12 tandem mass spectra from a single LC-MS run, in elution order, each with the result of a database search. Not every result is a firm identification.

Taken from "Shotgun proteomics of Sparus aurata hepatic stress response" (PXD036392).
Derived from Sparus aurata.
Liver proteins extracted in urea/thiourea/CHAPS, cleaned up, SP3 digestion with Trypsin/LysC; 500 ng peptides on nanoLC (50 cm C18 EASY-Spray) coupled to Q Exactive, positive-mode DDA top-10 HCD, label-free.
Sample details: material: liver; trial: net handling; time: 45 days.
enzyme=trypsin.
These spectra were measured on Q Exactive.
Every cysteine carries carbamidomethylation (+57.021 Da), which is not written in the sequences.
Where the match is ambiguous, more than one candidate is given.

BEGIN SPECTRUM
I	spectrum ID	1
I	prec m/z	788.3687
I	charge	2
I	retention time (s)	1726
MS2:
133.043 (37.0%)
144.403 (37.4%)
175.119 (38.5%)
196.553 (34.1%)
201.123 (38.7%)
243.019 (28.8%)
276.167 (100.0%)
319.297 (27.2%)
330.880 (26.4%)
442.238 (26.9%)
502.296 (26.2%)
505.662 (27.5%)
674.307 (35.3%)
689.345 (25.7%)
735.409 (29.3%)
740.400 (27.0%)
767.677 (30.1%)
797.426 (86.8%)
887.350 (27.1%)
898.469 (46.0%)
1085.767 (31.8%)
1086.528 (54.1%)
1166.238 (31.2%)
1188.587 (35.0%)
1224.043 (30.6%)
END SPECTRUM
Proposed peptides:
  EVCTGMTGHTEVVR (very strong)
Annotated peaks: 175.12: y1 | 502.30: y4 | 740.40: y6 | 797.43: y7 | 898.47: y8 | 1086.53: y10 | 674.31: y12^2+ | 201.12: a2 | 133.04: immonium C(cam)

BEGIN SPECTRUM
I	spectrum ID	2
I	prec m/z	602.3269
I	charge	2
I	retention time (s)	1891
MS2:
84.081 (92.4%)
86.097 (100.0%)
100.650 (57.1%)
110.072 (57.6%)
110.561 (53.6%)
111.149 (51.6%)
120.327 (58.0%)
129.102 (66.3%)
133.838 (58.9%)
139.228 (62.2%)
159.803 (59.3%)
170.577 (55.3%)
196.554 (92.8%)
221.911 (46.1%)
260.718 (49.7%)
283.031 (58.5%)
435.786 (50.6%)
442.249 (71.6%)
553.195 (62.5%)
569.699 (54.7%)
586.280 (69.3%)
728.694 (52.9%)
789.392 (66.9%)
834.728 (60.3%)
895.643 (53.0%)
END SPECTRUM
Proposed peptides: no peptide assigned

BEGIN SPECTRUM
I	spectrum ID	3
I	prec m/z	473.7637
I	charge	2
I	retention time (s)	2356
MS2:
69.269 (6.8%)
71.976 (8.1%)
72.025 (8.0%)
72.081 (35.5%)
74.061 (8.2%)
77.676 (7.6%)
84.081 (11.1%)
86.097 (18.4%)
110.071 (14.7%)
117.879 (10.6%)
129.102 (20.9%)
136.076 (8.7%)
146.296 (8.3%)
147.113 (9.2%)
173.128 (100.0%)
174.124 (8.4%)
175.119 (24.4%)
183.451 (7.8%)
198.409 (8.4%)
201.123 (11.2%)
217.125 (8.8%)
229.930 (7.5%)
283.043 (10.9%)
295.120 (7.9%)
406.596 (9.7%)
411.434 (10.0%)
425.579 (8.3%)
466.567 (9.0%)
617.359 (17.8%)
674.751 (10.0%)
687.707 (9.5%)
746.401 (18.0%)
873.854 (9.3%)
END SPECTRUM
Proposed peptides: not identified

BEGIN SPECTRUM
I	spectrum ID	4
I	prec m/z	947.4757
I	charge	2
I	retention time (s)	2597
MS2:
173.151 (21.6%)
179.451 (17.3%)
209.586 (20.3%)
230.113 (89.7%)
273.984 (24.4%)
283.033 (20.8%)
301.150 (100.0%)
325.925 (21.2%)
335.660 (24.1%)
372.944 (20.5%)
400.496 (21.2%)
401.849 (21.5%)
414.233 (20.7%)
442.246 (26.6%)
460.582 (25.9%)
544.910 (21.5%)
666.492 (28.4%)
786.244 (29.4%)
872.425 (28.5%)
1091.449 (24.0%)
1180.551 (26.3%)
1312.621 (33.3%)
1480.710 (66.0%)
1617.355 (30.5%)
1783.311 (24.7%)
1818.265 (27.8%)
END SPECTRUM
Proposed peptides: no confident match

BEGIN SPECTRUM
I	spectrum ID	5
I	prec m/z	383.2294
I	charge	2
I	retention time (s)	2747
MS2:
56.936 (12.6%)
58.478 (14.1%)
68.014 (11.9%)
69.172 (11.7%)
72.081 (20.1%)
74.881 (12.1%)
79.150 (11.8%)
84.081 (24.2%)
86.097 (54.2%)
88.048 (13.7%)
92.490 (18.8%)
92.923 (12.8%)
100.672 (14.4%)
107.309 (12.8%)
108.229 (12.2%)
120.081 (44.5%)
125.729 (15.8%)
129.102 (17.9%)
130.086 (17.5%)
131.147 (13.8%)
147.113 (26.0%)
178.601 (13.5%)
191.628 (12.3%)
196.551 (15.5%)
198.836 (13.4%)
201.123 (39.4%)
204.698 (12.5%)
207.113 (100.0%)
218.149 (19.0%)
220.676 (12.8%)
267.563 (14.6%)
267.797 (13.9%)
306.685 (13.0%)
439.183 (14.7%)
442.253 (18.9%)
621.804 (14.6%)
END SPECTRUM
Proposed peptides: no confident match

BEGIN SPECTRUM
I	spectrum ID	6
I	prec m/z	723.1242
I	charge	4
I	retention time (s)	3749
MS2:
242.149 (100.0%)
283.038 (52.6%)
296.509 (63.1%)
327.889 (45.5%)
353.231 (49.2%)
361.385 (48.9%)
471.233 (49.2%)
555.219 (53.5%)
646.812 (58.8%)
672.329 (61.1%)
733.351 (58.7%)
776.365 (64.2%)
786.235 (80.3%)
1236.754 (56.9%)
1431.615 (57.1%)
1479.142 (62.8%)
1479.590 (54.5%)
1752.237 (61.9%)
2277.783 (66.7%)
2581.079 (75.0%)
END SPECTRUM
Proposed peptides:
  AVALLQSQSIQVTGTTCNVGKGEDREK (weak)
Annotated peaks: 733.35: y6 | 242.15: b3

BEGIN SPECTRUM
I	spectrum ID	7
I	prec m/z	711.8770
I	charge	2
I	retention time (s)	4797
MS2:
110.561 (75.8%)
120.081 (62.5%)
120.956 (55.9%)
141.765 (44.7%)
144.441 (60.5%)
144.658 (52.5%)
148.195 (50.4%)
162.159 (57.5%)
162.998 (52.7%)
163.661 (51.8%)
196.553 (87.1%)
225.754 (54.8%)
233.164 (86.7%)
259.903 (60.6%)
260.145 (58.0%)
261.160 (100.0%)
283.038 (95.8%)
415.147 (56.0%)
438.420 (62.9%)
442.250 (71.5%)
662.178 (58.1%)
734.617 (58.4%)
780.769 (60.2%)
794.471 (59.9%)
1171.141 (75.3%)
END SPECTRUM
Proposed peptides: not identified

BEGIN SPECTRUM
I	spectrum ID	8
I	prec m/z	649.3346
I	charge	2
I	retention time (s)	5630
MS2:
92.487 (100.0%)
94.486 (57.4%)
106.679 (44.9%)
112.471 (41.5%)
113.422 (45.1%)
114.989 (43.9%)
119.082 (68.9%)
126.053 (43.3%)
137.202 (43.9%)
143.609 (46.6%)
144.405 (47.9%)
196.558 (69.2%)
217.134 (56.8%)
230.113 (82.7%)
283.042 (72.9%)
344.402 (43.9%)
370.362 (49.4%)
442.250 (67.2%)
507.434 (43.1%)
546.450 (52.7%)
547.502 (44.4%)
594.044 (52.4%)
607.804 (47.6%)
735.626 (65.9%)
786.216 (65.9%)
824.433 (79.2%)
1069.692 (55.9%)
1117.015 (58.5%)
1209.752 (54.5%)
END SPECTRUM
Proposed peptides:
  TQPFFASCVLK (weak)
Annotated peaks: 824.43: y7 | 230.11: b2

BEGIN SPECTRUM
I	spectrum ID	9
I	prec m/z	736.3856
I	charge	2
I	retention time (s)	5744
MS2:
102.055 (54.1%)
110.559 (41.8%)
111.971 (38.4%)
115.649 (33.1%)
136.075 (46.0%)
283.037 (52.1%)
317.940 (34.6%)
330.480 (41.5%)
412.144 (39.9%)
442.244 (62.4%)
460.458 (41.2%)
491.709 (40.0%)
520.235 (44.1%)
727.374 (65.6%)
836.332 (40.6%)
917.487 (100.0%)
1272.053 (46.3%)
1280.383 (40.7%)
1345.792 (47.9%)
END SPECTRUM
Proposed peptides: unknown

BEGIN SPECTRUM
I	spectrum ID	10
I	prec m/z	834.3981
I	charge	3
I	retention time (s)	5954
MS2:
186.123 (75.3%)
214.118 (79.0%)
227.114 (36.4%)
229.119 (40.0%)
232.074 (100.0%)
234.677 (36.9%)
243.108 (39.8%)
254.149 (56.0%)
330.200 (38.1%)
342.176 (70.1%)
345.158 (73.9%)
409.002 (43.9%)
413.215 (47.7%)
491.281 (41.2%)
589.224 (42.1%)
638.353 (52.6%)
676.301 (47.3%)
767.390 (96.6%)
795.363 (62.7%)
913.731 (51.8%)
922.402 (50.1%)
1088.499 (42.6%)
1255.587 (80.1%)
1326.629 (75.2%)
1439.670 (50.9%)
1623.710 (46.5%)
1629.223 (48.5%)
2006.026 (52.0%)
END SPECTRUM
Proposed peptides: not identified

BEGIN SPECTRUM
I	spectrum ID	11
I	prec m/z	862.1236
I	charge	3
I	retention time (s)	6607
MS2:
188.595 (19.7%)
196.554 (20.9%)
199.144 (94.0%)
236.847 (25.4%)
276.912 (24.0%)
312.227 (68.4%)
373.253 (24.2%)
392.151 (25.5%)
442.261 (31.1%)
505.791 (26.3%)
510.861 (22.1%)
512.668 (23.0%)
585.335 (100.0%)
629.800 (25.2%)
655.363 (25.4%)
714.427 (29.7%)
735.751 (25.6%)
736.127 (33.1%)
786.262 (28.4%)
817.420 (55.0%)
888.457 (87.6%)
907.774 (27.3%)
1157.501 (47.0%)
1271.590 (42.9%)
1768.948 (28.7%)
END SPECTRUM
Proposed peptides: not identified

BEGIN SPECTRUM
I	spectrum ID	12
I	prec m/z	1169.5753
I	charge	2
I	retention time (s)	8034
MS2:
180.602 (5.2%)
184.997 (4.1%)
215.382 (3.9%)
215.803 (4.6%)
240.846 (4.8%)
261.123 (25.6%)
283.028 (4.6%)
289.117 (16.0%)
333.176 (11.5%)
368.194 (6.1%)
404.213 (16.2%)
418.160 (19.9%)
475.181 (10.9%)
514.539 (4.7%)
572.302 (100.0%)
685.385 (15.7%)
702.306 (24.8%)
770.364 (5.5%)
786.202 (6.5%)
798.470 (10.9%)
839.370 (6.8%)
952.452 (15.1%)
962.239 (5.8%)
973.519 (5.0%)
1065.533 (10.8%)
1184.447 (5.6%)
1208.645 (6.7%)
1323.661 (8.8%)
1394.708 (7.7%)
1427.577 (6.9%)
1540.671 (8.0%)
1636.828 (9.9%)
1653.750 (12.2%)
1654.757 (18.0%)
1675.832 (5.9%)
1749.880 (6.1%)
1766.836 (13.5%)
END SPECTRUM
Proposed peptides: no reliable match